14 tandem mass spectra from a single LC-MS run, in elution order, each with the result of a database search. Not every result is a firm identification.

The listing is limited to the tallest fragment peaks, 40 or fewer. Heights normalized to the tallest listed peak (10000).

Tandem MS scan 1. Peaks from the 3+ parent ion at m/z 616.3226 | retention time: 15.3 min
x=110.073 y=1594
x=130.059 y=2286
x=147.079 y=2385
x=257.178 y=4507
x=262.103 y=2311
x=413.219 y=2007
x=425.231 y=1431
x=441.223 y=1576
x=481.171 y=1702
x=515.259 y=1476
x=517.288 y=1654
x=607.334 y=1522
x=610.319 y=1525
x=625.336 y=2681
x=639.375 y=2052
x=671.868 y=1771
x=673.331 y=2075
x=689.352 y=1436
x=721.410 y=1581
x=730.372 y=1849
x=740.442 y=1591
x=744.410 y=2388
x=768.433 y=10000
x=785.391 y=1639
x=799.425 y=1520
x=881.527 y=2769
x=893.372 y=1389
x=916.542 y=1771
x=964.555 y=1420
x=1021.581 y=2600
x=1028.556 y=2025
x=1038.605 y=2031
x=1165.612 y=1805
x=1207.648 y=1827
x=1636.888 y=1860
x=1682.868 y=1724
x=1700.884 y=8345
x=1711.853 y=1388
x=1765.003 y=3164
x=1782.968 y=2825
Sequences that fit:
1. IQRQLEIM[+15.9949]GKEVSGDQ (confidence 0.90)
Modifications: oxidation on M8; Calculated monoisotopic mass: 1845.9255 Da; Precursor error: +11.1 ppm; Neutral mass: 1845.946 Da
Ions assigned:
147.079  y1
262.103  y2
768.433  b6
881.527  b7
1028.556  b8
607.334  b10 2+
671.868  b11 2+
1700.884  b15
964.555  b8-CH4SO
1021.581  b9-CH4SO
1682.868  b15-H2O
740.442  a6
610.319  precursor-H2O 3+

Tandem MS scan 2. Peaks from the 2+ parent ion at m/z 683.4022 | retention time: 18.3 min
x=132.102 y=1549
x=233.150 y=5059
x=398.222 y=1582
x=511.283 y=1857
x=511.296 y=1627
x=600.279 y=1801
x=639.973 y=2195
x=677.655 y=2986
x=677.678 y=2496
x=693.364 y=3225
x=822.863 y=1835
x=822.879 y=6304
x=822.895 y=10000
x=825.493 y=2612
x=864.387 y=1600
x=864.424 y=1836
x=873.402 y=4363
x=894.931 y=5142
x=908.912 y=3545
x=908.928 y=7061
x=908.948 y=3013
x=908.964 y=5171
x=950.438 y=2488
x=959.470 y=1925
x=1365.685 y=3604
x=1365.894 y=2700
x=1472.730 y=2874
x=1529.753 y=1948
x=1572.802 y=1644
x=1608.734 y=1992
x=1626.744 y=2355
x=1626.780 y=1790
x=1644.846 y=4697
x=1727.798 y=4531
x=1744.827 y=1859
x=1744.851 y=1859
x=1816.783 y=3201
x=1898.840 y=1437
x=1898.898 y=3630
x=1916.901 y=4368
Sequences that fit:
1. LREAAAAGLPGLAR (confidence 0.60)
Neutral mass: 1364.790 Da
Ions assigned:
825.493  y9

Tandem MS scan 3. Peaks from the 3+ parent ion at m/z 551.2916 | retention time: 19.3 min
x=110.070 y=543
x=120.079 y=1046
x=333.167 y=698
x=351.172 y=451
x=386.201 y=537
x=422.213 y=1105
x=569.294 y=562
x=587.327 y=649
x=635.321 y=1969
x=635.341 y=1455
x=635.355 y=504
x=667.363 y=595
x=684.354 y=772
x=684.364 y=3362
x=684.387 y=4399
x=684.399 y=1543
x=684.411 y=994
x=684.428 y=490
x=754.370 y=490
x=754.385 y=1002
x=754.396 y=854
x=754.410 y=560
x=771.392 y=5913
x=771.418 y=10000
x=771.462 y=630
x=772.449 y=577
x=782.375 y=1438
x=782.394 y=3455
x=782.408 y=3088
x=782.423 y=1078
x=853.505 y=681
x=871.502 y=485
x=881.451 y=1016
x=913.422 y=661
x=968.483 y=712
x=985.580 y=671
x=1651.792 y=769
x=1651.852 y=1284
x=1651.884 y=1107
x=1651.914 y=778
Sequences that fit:
1. NVHGINFVSPVRNQA (confidence 0.90)
Modifications: none; Calculated monoisotopic mass: 1650.8590 Da; Precursor error: -3.7 ppm; Neutral mass: 1650.853 Da
Ions assigned:
587.327  y5
684.387  y6
771.418  y7
351.172  b3
635.321  b6
782.394  b7
881.451  b8
968.483  b9
667.363  y6-NH3
754.385  y7-NH3
333.167  b3-H2O
754.396  a7
1651.852  precursor
422.213  internal HGIN
110.070  H immonium
120.079  F immonium

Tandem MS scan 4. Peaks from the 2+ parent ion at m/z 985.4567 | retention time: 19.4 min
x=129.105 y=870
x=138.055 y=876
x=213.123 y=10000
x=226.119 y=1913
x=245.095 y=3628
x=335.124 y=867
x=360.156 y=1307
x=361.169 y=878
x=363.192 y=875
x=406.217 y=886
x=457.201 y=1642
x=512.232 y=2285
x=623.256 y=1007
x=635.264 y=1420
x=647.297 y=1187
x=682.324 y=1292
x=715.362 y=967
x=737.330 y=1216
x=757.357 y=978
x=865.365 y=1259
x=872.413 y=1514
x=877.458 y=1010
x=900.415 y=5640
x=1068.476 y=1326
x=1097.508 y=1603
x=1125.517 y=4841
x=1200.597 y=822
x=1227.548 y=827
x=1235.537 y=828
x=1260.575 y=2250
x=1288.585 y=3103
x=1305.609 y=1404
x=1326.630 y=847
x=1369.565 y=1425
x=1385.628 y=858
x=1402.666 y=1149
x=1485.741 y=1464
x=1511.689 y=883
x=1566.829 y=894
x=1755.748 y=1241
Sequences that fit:
1. YPQPGYGHPAGYPQPM[+15.9949]PP (confidence 0.90)
Modifications: oxidation on M16; Calculated monoisotopic mass: 1968.8829 Da; Precursor error: +8.1 ppm; Neutral mass: 1968.899 Da
Ions assigned:
213.123  y2
360.156  y3
682.324  y6
900.415  b8
1068.476  b10
1125.517  b11
1288.585  b12
1385.628  b13
757.357  b14 2+
1260.575  a12
226.119  internal PQ
245.095  internal PM[+15.9949]

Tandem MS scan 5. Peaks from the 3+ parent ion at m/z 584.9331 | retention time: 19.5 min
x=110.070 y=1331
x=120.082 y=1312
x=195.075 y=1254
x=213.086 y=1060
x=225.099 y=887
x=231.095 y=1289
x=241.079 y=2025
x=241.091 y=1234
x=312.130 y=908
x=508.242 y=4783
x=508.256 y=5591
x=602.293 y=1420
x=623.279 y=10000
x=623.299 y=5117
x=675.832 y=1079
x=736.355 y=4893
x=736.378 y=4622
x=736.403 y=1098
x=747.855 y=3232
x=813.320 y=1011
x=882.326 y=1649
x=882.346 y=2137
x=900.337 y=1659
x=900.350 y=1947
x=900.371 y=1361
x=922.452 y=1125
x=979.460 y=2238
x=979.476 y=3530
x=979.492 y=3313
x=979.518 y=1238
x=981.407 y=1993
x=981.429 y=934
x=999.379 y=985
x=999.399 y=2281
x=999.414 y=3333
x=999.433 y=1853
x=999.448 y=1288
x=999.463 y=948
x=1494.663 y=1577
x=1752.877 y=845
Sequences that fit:
1. EEGSFSHGSVIDGRFE (confidence 0.99)
Modifications: none; Calculated monoisotopic mass: 1751.7751 Da; Precursor error: +1.4 ppm; Neutral mass: 1751.777 Da
Ions assigned:
508.256  y4
623.279  y5
736.355  y6
922.452  y8
979.492  y9
602.293  y11 2+
675.832  y12 2+
747.855  y14 2+
241.079  b2-H2O
813.320  b8-H2O
900.350  b9-H2O
999.414  b10-H2O
231.095  a2
225.099  internal SH
110.070  H immonium
120.082  F immonium

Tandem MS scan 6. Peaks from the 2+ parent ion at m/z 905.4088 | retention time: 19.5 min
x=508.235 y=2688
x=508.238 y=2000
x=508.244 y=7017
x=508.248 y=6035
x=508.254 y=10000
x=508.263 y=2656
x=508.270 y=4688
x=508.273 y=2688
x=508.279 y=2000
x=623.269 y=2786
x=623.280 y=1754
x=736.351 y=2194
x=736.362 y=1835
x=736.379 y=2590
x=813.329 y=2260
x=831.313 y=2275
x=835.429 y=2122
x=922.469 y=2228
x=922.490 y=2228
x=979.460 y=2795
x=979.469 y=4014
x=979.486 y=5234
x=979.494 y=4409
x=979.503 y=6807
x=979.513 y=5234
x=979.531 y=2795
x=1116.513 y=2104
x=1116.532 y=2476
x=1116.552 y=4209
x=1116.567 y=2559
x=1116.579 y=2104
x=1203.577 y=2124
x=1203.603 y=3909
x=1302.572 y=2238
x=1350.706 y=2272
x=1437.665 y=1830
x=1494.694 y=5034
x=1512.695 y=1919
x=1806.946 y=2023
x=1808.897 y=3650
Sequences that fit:
1. GEEGSFSHGSVIDGRFE (confidence 0.99)
Modifications: none; Calculated monoisotopic mass: 1808.7966 Da; Precursor error: +3.6 ppm; Neutral mass: 1808.803 Da
Ions assigned:
508.254  y4
623.280  y5
736.362  y6
835.429  y7
922.469  y8
979.486  y9
1116.552  y10
1203.577  y11
1437.665  y13
1494.694  y14
831.313  b8
1302.572  b13
813.329  b8-H2O

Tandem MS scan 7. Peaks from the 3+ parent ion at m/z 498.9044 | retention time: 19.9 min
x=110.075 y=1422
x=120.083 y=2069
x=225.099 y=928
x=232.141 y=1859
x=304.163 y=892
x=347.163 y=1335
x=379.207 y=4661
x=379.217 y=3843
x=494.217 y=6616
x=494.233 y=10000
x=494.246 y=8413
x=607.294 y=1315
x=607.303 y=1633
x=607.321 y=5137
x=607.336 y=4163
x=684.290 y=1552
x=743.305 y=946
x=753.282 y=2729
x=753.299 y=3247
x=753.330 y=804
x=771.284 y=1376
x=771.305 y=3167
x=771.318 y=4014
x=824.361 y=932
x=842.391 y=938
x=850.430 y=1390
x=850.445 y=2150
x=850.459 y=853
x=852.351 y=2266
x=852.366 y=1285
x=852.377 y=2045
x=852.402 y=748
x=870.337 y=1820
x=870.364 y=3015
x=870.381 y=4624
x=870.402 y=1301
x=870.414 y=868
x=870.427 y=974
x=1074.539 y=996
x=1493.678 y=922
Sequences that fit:
1. EGSFSHGSVIDGRF (confidence 0.90)
Modifications: none; Calculated monoisotopic mass: 1493.6899 Da; Precursor error: +1.0 ppm; Neutral mass: 1493.691 Da
Ions assigned:
379.207  y3
494.233  y4
607.321  y5
304.163  y5 2+
850.445  y8
494.246  y9 2+
1074.539  y10
771.305  b8-H2O
870.381  b9-H2O
225.099  internal SH
120.083  F immonium

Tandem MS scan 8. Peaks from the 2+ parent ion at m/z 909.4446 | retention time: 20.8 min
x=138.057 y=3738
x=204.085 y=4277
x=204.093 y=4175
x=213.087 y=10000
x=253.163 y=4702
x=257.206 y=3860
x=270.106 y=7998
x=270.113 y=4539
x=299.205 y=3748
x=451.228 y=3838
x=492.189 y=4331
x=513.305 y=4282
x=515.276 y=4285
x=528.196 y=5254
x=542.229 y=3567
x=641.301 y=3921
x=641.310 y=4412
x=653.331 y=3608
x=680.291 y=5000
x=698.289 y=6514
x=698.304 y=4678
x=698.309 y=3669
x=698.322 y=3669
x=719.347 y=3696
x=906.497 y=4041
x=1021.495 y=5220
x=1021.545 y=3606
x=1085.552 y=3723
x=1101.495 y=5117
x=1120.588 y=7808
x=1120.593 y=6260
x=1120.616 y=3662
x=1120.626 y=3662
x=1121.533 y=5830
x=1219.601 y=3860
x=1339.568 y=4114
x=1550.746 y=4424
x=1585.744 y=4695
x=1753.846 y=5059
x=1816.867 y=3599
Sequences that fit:
1. GPDEEAVVDLGKTSSTVN (confidence 0.60)
Neutral mass: 1816.875 Da
Ions assigned:
906.497  y9
1120.588  y11
270.106  b3
528.196  b5
698.304  b7
680.291  b7-H2O

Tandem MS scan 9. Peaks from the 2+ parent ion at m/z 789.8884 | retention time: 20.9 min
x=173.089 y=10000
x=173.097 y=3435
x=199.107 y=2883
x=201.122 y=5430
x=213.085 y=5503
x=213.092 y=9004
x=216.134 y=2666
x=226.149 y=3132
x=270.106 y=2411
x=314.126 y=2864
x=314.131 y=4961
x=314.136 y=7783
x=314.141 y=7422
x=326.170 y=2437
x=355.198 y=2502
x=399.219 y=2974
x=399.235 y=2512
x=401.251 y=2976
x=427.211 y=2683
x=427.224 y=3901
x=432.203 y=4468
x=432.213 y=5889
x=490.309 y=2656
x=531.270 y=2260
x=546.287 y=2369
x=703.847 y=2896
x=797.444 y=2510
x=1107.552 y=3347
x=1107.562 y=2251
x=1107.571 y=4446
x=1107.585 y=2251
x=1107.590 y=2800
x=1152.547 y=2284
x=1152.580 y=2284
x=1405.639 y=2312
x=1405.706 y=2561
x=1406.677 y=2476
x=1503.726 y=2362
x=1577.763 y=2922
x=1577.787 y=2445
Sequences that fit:
1. TPDIFSSQVSKTDPG (confidence 0.90)
Modifications: none; Calculated monoisotopic mass: 1577.7573 Da; Precursor error: +3.1 ppm; Neutral mass: 1577.762 Da
Ions assigned:
173.089  y2
1152.547  y11
199.107  b2
314.136  b3
427.224  b4
1406.677  b13
703.847  b13 2+
1503.726  b14
270.106  y3-H2O
326.170  internal PDI

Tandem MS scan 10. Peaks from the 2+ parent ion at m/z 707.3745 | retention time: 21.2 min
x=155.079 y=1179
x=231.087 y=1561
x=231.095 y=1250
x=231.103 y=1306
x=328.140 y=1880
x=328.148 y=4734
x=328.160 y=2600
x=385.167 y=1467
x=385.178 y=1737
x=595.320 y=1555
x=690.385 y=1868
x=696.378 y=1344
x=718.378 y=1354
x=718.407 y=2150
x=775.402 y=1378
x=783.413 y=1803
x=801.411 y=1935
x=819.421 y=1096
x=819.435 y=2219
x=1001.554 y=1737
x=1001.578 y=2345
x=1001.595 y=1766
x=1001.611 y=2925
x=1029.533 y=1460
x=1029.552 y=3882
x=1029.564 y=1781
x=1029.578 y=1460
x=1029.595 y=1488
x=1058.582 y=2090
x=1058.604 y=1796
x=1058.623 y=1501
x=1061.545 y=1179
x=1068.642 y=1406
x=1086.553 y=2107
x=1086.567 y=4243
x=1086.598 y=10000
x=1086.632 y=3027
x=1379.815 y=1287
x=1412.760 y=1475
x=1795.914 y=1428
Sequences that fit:
1. EVYRAVTPLGPPD (confidence 0.90)
Modifications: none; Calculated monoisotopic mass: 1412.7300 Da; Precursor error: +3.2 ppm; Neutral mass: 1412.734 Da
Ions assigned:
231.095  y2
328.148  y3
385.167  y4
595.320  y6
718.378  b6
819.435  b7
1029.578  b9
1086.598  b10
801.411  b7-H2O
1001.578  a9

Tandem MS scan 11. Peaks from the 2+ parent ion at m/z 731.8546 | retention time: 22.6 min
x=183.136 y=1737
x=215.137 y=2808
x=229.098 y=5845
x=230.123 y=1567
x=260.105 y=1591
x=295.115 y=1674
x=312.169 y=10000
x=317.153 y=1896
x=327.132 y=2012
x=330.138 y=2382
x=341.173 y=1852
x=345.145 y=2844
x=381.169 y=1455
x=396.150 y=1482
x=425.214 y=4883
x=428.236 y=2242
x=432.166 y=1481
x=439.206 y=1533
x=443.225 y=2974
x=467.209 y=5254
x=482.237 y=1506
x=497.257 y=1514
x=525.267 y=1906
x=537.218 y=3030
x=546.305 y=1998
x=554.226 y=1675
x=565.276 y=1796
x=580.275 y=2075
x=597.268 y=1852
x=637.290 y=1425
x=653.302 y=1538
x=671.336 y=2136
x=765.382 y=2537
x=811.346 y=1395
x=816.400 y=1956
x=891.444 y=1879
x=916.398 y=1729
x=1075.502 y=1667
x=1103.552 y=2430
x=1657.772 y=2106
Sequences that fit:
1. NNTLVESASTQDAL (confidence 0.60)
Neutral mass: 1461.695 Da
Ions assigned:
330.138  b3
443.225  b4
671.336  b6
425.214  b4-H2O
525.267  b5-NH3

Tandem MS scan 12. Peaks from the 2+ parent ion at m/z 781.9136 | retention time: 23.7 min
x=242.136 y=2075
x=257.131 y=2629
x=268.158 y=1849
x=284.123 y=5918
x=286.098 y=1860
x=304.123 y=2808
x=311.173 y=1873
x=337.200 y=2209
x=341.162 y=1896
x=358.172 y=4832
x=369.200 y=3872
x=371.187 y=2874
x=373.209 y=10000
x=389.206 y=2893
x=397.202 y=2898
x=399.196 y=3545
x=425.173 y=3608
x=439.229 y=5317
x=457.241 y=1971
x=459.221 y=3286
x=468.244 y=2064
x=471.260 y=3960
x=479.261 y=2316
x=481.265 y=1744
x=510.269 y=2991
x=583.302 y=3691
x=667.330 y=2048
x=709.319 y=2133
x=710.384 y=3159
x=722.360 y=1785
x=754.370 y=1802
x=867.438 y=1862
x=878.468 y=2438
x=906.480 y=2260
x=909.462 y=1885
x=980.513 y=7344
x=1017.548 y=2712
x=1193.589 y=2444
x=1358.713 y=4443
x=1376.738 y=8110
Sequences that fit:
1. TQQLPAAAQAPDALPA (confidence 0.90)
Modifications: none; Calculated monoisotopic mass: 1561.8100 Da; Precursor error: +1.7 ppm; Neutral mass: 1561.813 Da
Ions assigned:
583.302  y6
358.172  b3
471.260  b4
710.384  b7
909.462  b9
980.513  b10
1376.738  b14
468.244  y5-H2O
906.480  y10-H2O
1358.713  b14-H2O
284.123  internal APD
311.173  internal PAAA
439.229  internal PAAAQ
510.269  internal PAAAQA

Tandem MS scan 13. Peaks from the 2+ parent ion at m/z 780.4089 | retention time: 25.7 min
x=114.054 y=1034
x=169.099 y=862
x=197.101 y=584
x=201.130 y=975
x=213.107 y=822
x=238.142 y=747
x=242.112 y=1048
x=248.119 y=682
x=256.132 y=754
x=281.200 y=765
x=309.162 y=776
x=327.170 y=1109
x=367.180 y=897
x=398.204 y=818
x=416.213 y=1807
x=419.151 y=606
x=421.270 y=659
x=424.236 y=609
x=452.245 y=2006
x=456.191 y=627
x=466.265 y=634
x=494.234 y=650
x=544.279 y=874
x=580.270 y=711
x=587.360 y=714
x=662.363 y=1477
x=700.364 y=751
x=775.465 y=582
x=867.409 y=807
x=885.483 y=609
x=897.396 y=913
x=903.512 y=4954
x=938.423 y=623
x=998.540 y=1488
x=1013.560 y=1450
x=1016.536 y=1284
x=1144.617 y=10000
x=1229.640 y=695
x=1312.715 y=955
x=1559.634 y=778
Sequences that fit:
1. [+42.0106]-AQPILGHGSLQPASAA (confidence 0.90)
Modifications: acetylation on the N-terminus; Calculated monoisotopic mass: 1558.8104 Da; Precursor error: -4.6 ppm; Neutral mass: 1558.803 Da
Ions assigned:
248.119  y3
416.213  y5
544.279  y6
114.054  b1
242.112  b2
452.245  b4
1016.536  b10
1144.617  b11
1312.715  b13
700.364  b14 2+
398.204  y5-H2O
998.540  b10-H2O

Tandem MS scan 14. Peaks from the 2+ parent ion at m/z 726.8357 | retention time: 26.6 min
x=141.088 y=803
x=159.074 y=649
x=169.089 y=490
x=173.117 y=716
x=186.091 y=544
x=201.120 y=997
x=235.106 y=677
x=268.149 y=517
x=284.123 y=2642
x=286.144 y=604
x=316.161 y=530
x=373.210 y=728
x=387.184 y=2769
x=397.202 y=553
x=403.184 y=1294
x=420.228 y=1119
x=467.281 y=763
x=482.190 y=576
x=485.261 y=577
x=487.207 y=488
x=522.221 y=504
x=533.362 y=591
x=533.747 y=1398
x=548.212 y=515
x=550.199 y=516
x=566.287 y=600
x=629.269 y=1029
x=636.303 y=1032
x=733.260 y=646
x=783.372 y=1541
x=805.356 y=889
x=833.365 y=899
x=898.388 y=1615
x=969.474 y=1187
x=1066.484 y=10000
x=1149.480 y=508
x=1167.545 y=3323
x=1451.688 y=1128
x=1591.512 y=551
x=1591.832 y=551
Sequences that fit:
1. SPTTPNSGSSGSFNL (confidence 0.60)
Neutral mass: 1451.657 Da
Ions assigned:
1066.484  y11
1167.545  y12
286.144  b3
387.184  b4
898.388  b10-H2O

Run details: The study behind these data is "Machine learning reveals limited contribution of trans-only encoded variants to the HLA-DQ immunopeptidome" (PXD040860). Sample organism: Homo sapiens. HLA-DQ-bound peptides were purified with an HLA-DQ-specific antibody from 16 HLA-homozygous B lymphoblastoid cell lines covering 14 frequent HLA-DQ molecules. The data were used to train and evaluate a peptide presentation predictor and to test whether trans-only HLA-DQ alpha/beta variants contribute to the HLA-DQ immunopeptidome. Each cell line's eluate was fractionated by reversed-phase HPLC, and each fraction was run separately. Sample conditions: run type: fraction series; strain: IHW09043; material: HLA-homozygous B lymphoblastoid cells; medium: RPMI with 15% fetal bovine serum and sodium pyruvate; extract: HLA-DQ-bound peptides (SPVL3 antibody affinity eluate); fraction: RP-HPLC fraction 20. Protease: none. For these measurements the instrument was TripleTOF 5600.